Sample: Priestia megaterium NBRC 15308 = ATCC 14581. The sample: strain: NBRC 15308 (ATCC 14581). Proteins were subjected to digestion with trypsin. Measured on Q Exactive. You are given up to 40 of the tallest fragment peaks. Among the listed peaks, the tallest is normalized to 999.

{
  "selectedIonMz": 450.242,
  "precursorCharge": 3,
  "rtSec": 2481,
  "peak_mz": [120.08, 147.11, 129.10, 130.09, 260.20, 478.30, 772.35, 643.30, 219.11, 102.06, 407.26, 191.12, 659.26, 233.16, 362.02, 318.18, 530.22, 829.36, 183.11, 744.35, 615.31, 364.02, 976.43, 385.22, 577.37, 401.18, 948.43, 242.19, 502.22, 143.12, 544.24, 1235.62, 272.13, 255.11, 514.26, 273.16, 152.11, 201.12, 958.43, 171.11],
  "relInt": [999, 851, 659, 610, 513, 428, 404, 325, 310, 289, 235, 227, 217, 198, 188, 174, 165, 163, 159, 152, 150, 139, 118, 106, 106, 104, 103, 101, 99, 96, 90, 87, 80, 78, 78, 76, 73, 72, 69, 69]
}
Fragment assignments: Imm-E (102.06), Imm-F (120.08), y1-H2O (129.10), y1-NH3 (130.09), VA-CO internal (143.12), y1 (147.11), VA internal (171.11), AF-CO internal (191.12), a2 (201.12), AF internal (219.11), y2-H2O (242.19), y2 (260.20), DR internal (272.13), VAF internal (318.18), b3 (385.22), DRE internal (401.18), y3 (407.26), y4 (478.30), b4 (514.26), DREE internal (530.22), REEE internal (544.24), y5 (577.37), a5 (615.31), b5 (643.30), a6 (744.35), b6 (772.35), y10 (1235.62)
Match: LDREEEVAFIK
Probability: 99%
Close rivals: -
Molecular formula: C60H97N15O20; Monoisotopic mass: 1347.7034 Da; Matched intensity: 82%; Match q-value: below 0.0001; Taxon: Priestia megaterium; Neutral mass: 1347.704 Da; Order not shown by the fragments: D2-R3